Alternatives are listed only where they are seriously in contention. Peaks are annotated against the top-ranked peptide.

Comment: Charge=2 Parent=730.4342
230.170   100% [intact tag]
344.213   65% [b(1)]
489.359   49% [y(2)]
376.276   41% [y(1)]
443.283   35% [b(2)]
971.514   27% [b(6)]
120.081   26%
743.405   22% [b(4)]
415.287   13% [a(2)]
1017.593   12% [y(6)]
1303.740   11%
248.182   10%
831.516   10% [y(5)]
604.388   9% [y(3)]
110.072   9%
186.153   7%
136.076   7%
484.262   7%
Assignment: (+229.16)-NVWNIDLK(+229.16)
ID confidence: very high
Modifications: a TMT 6/10/11-plex tag on the N-terminus and a TMT 6/10/11-plex tag on K8
Calculated monoisotopic mass: 1458.8600 Da
Mass error: -4.2 ppm
Intensity explained: 83%
Backbone bonds with an ion: 7 of 7
Order not shown by the fragments: none

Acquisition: Taxon: Danio rerio. Sample details: material: testis; time: 21 days exposure. Proteins were cut into peptides with trypsin. Instrument for these spectra: Q Exactive.